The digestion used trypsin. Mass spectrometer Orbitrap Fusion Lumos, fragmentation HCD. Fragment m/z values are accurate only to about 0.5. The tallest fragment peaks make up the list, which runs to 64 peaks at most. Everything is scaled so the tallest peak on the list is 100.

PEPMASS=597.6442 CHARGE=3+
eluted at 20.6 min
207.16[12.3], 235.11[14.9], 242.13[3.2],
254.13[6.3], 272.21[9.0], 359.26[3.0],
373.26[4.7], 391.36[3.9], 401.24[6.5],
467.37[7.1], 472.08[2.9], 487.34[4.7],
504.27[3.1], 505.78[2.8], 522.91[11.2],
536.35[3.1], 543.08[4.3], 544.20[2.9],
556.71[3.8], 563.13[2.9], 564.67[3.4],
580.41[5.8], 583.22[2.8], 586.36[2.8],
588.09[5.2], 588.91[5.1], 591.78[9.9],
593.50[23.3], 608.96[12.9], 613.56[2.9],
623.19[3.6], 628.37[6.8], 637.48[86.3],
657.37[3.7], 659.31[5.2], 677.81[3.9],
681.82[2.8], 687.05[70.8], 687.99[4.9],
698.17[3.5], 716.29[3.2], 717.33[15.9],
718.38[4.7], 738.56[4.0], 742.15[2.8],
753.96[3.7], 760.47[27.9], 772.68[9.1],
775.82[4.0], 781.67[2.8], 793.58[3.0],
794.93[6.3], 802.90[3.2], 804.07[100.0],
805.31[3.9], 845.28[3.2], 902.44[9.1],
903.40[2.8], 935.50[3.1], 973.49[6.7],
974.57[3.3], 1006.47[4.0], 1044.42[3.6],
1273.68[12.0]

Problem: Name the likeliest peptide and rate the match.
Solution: AISFVGGDAAGKHIYER
Probability correct: 99%

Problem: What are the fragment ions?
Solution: 467.37 is y3, 717.33 is y5, 902.44 is y7, 973.49 is y8, 487.34 is y8^2+, 522.91 is y9^2+, 608.96 is y11^2+, 1273.68 is y12, 637.48 is y12^2+, 687.05 is y13^2+, 760.47 is y14^2+, 804.07 is y15^2+, 272.21 is b3, 254.13 is b3-H2O, 591.78 is p-H2O^3+, 718.38 is y5 isotope, 903.40 is y7 isotope, 974.57 is y8 isotope

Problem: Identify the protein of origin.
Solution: Probable methylmalonate-semialdehyde/malonate-semialdehyde dehydrogenase [acylating], mitochondrial (alh-8, P52713), residues 246 to 262.

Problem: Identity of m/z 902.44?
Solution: m/z 902.44 represents y7, namely the last 7 residues (GKHIYER), charge 1+.

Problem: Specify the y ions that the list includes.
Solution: y3, y5, y7, y8, y9, y11, y12, y13, y14 and y15.